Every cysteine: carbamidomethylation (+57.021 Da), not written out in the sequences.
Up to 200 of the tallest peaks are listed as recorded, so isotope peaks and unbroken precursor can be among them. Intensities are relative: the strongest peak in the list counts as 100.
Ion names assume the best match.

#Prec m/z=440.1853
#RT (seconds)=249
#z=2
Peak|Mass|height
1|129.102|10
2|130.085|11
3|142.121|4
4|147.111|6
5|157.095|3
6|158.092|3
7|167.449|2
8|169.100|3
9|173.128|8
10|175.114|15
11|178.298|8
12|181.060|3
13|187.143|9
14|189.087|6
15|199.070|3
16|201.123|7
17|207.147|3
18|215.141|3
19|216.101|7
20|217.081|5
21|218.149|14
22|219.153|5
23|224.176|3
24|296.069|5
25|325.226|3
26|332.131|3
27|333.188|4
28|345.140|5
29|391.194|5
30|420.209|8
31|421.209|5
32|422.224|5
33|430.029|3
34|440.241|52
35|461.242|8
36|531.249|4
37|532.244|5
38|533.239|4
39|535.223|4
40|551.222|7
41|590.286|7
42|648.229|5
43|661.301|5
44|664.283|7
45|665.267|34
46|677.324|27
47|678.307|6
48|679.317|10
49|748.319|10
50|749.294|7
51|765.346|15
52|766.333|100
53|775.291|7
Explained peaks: 420.209 = y3, 535.223 = y4, 664.283 = y5, 216.101 = b2, 345.140 = b3, 158.092 = y1-NH3, 199.070 = b2-NH3, 421.209 = y3 isotope
What it could be:
* SQEDMNR [moderate, 75%]

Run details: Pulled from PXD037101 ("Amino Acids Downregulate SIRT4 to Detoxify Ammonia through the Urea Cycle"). Taxon: Mus musculus. The sample: material: liver; extract: carbamyl-lysine peptide immunoenrichment. Enzyme used for proteolysis: trypsin. How were the spectra acquired? On Orbitrap Fusion Lumos, using HCD.